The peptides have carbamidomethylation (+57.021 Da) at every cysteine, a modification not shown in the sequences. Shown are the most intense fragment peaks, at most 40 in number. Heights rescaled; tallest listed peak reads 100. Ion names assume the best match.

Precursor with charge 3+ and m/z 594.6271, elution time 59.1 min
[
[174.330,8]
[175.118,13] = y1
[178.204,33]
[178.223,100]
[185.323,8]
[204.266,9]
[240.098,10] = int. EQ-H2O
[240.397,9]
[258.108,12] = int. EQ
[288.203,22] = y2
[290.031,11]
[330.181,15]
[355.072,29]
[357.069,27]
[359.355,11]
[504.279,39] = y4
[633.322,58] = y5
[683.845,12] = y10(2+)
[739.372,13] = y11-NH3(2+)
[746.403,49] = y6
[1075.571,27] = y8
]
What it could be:
* GTEQYQSK[GG]LESELR (99%)
Modified residues: a diglycine remnant of ubiquitin on K8
Chemical formula: C74H120N22O29
Calculated monoisotopic mass: 1780.8592 Da
Precursor error: +0.2 ppm
Cleavages seen: 7 of 13
Source protein: DNA primase large subunit (PRIM2, P49643)
Protein positions: 66-79
Organism: Homo sapiens
Observed mass: 1780.859 Da
Order taken from the database: G1-Q4, Y5-Q6, S7-K8, S11-E12

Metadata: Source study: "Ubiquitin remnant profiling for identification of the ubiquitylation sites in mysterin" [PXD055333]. Origin (species): Homo sapiens. Experimental condition: strain: HEK293T; material: cells; genotype: mysterin wild type overexpression; extract: K-ε-GG ubiquitin remnant peptide enrichment. The proteins had been digested by trypsin. Instrument used: Orbitrap Fusion Lumos. Fragmentation used: HCD.